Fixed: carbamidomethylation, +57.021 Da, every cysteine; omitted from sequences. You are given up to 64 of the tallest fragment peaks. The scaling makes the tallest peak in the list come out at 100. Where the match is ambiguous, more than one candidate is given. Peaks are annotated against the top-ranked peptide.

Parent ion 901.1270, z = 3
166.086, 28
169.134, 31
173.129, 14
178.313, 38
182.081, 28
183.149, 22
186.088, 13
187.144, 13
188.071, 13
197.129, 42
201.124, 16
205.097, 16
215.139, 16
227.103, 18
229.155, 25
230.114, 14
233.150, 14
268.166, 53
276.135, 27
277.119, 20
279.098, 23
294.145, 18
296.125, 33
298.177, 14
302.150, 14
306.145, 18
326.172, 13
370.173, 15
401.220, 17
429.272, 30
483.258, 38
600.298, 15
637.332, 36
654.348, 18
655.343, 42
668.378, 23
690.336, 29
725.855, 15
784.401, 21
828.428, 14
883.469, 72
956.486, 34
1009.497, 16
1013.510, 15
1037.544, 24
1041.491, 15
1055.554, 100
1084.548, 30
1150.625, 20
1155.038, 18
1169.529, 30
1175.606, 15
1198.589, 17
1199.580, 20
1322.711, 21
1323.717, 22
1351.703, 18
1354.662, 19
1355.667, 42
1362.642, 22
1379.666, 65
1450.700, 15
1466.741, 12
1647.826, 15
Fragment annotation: 1055.554 is b11, 1379.666 is y12, 268.166 is int. LPG, 655.343 is b7, 483.258 is int. PGSQL, 637.332 is b7-H2O, 956.486 is b10, 296.125 is y2, 1169.529 is y10, 690.336 is y12^2, 182.081 is y1, 1037.544 is b11-H2O, 279.098 is y2-NH3, 1323.717 is b14 13C, 1362.642 is y12-NH3, 1322.711 is b14, 401.220 is int. PGFV, 1009.497 is y9, 370.173 is int. PGSQ, 1450.700 is y13, 725.855 is y13^2, 302.150 is int. PGF
What it could be:
#1 TAPGSQLPGFVPVAPICTDKINAANY (90%)
Error: +0.4 ppm | Share of listed intensity explained: 44% | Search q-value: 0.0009 | From protein: Putative protein-lysine deacylase ABHD14B (ABHD14B, Q96IU4) | Species: Homo sapiens | Precursor neutral mass: 2700.359 Da

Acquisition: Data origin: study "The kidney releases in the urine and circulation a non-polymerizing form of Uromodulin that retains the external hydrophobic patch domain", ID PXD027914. Species of origin: Homo sapiens. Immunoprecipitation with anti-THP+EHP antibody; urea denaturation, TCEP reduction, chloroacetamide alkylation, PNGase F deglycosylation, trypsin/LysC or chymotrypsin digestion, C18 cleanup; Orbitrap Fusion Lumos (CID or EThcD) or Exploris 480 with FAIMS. Enzyme used for proteolysis: chymotrypsin. Fragmented using HCD.